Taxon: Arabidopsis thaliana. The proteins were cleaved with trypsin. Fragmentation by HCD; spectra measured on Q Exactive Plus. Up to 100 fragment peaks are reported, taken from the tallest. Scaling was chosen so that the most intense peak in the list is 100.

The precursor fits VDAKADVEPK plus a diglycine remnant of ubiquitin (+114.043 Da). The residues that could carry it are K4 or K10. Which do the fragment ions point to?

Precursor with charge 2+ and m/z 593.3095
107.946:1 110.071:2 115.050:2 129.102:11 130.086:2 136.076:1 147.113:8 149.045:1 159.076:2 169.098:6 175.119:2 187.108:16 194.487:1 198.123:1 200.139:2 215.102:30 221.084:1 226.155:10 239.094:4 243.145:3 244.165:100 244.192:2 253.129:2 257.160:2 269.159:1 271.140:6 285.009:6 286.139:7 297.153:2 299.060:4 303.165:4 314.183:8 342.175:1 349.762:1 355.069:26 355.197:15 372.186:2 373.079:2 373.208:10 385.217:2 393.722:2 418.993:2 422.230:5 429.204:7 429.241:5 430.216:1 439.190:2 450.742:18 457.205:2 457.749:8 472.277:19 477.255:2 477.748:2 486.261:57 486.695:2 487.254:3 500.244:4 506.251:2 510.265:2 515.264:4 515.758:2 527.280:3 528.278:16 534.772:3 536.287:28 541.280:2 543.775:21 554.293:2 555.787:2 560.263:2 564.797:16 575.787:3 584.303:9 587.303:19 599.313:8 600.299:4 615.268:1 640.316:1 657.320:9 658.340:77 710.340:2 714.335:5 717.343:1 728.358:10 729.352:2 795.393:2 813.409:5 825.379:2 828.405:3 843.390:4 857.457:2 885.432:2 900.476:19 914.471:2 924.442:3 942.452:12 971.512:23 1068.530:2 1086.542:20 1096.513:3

It is on K4, making the peptide VDAK(gg)ADVEPK. It is K4, and not K10, that fits y2 at 244.165, y4 at 472.277 and y6 at 658.340.

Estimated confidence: secure, 99%
Fragment assignments:
244.17: y2
658.34: y6
486.26: y8++
215.10: b2
971.51: y8
543.78: y9++
1086.54: y9
472.28: y4
900.48: y7
587.30: y5
450.74: y7++
528.28: b4
187.11: a2
355.20: y3-H2O
942.45: b8
129.10: y1-H2O
373.21: y3
226.16: y2-H2O
584.30: p-H2O++
147.11: y1
314.18: int. AK(gg)
599.31: b5
286.14: b3
813.41: b7
714.34: b6
500.24: int. DAK(gg)A
924.44: b8-H2O
534.77: y9-H2O++
510.27: b4-H2O
477.26: y8-H2O++
130.09: y1-NH3
385.22: int. AK(gg)A
1068.53: y9-H2O
795.39: b7-H2O
477.75: y8-NH3++